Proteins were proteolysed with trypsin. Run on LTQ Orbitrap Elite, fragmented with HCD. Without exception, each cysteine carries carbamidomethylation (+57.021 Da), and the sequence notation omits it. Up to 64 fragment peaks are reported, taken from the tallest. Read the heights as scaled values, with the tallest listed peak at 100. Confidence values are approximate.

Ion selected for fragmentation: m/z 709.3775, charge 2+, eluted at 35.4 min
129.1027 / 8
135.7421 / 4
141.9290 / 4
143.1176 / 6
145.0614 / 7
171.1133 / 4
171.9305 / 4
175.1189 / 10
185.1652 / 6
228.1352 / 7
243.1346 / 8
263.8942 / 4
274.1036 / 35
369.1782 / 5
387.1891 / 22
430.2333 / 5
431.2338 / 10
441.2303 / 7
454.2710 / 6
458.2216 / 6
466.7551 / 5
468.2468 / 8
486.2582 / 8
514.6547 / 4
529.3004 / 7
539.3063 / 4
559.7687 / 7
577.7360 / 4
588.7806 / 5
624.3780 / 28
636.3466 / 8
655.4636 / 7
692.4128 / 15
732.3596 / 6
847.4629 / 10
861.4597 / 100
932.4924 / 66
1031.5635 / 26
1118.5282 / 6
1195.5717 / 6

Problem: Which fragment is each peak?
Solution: y1 at 175.1189 | y6 at 636.3466 | y8 at 861.4597 | y8 2+ at 431.2338 | y9 at 932.4924 | y9 2+ at 466.7551 | y10 at 1031.5635 | b2 at 145.0614 | b3 at 274.1036 | b4 at 387.1891 | b5 at 486.2582 | b4-H2O at 369.1782 | b5-H2O at 468.2468 | internal-VA-CO at 143.1176 | internal-VA at 171.1133 | internal-EL at 243.1346

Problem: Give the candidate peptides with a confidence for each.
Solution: SGELVAPQGSIGFR
Assignment confidence: confident
Could also be: nothing close